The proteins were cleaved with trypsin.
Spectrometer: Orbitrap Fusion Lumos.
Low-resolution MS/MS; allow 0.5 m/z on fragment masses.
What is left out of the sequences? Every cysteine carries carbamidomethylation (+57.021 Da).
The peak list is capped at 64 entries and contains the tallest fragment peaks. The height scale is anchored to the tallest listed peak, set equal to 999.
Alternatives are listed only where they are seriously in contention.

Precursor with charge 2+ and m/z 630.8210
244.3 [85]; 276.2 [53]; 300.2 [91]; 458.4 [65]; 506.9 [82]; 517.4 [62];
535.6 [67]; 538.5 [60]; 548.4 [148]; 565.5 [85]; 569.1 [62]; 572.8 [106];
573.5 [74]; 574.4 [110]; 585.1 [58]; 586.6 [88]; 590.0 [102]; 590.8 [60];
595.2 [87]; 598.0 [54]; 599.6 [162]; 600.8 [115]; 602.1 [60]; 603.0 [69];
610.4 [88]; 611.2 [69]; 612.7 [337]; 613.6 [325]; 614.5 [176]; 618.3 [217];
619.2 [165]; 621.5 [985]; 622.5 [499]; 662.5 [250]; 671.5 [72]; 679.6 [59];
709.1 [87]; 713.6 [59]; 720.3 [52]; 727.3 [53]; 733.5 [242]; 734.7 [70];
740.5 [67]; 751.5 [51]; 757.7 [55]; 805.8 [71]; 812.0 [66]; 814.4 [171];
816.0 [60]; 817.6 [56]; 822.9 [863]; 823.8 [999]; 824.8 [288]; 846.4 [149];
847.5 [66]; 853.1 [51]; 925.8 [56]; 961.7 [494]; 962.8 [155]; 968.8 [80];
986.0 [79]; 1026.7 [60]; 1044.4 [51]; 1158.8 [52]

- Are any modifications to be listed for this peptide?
  No reportable modification.

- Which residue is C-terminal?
  Arginine, written R.

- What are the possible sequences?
  1. LWDLANGNTTR, probability 99%

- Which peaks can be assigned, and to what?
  {"276.2": "y2", "300.2": "b2", "548.4": "y5", "565.5": "y10-H2O++", "574.4": "y10++", "599.6": "b5", "621.5": "precursor-H2O++", "662.5": "y6", "713.6": "b6", "733.5": "y7", "846.4": "y8", "847.5": "y8 13C", "961.7": "y9", "962.8": "y9 13C"}

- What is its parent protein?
  Uncharacterized protein (SELMODRAFT_144795, D8R8P3), residues 92 to 102; the same sequence is also encoded elsewhere (other genes: 1).